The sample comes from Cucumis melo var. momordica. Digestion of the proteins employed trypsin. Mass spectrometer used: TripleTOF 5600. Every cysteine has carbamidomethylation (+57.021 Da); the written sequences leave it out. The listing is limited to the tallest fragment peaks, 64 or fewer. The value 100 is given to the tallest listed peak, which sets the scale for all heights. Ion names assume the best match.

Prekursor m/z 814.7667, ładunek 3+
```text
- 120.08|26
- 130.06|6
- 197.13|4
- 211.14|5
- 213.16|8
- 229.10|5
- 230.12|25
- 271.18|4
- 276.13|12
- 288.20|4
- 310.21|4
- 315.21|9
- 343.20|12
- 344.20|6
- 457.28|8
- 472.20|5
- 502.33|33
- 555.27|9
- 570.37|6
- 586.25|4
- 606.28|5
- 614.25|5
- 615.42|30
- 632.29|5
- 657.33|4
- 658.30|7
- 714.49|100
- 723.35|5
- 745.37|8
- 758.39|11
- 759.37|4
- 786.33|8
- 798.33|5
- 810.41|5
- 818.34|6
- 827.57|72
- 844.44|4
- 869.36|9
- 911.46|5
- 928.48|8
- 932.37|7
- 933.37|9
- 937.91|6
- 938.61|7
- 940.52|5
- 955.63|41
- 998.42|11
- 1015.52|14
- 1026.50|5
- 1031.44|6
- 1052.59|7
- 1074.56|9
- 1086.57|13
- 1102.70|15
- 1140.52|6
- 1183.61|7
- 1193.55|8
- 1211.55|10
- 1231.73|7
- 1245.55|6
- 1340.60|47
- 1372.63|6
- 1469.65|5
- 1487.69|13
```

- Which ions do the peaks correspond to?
  288.20 y2 +IR, 502.33 y4 +TI, 615.42 y5 +L, 714.49 y6 +V, 827.57 y7 +I, 955.63 y8 +Q, 1102.70 y9 +F, 1231.73 y10 +E, 230.12 b3 +TGA, 343.20 b4 +L, 555.27 b6 +PD, 723.35 b8 +PA, 810.41 b9 +S, 911.46 b10 +T, 1140.52 b12 +DN, 1211.55 b13 +A, 1340.60 b14 +E, 1487.69 b15 +F, 271.18 y2-NH3, 938.61 y8-NH3, 1193.55 b13-H2O, 1469.65 b15-H2O, 315.21 a4, 211.14 LP internal, 120.08 F immonium

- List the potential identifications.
  TGALPDPASTDNAEFQIVLTIIR (confidence 99%)

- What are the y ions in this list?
  y2, y4, y5, y6, y7, y8, y9 and y10.